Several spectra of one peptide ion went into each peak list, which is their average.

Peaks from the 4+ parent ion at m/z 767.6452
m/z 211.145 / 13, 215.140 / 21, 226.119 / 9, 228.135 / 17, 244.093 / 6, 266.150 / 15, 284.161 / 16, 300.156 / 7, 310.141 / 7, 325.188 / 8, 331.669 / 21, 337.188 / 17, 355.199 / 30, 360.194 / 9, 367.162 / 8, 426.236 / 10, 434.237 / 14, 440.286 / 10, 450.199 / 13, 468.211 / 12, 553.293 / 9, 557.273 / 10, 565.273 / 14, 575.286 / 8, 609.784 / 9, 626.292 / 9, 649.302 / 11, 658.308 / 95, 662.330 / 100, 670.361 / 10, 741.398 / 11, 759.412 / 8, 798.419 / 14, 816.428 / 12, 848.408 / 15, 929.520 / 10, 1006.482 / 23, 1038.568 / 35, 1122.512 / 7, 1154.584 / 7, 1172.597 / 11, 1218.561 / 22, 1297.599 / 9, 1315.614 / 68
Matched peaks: int LP (211.145), int GLG (228.135), int GDA (244.093), b3-18 (284.161), int DAL (300.156), int PPD (310.141), y6^2+ (331.669), b4-18 (355.199), y3-17 (360.194), int PPDG (367.162), b5-18 (426.236), y4 (434.237), int PPDGT (468.211), b6-18 (557.273), y5 (565.273), b6 (575.286), y11^2+ (609.784), y12-18^2+ (649.302), y12^2+ (658.308), y6 (662.330), b7-18 (670.361), b8-18 (741.398), b8 (759.412), b9-18 (798.419), b9 (816.428), y7 (848.408), b10 (929.520), y9 (1006.482), b13-18 (1154.584), b13 (1172.597), y11 (1218.561), y12-18 (1297.599), y12 (1315.614)
Assignment: TVTAAMLAGLGDALPVSALPPDGTWPMGTTR
Confidence in the match: fairly high, 90%
Modified residues: none
Formula: C135H219N35O42S2
Monoisotopic mass: 3066.5518 Da
Source protein: Probable pyruvate-flavodoxin oxidoreductase (ydbK, P52647)
Residues: 641-671
Organism: Escherichia coli

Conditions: Biological source: Escherichia coli. Ion dissociation was performed by HCD.